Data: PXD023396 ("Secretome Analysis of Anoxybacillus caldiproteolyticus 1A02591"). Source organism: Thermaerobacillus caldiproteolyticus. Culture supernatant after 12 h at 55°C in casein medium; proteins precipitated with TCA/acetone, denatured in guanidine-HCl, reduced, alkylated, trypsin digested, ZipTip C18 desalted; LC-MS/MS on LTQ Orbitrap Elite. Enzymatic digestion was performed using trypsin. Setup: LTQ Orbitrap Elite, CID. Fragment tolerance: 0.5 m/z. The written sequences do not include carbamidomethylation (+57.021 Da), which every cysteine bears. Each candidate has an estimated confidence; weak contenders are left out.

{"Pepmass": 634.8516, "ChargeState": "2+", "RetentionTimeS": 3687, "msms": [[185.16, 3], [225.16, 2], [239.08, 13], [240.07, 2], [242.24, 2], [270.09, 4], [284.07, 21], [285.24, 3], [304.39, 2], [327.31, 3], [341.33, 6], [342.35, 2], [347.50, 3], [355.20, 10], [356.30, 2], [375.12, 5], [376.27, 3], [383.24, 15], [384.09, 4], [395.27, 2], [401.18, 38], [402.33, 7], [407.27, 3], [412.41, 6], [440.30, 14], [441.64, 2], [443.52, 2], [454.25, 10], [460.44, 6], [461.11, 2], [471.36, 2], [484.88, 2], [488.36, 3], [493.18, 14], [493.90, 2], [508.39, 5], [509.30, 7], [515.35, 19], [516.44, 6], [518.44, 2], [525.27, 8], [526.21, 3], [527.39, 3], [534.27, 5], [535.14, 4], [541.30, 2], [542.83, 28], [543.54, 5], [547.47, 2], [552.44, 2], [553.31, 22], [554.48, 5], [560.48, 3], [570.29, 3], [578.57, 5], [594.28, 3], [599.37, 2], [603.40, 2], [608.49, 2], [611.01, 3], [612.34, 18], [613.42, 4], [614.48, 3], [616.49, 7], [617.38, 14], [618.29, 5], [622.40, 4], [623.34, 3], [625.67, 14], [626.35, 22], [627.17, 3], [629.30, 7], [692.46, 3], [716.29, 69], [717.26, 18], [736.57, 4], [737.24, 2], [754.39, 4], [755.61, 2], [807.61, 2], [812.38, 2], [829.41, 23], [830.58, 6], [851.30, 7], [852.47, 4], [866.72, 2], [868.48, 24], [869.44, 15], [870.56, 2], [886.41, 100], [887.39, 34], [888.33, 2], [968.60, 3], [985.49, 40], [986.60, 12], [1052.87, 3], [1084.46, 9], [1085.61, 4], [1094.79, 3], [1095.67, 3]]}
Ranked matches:
- IAVVGLSNNPER	0.99
Monoisotopic mass: 1267.6884 Da; Mass error: +0.2 ppm; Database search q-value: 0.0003; Protein match: Putative CoA-binding protein (HNR31_002616, A0A7V9Z851); Stretches of unproven order: I1-A2, P10-R12
Matched peaks:
y_3 401.18
y_4 515.35
y_5 629.30
y_6 716.29
y_7 829.41
y_8 886.41
y_9 985.49
y_9^2 493.18
y_10 1084.46
y_10^2 542.83
b_2 185.16
b_3 284.07
b_4 383.24
b_5 440.30
b_6 553.31
b_8 754.39
b_9 868.48
b_7-18 622.40
a_4 355.20
a_7 or y_5-17 612.34
parent-18^2 625.67
y_3 13C 402.33
y_4 13C 516.44
b_6 13C 554.48
y_6 13C 717.26
y_7 13C 830.58
b_9 13C 869.44
y_8 13C 887.39
y_9 13C 986.60
y_10 13C 1085.61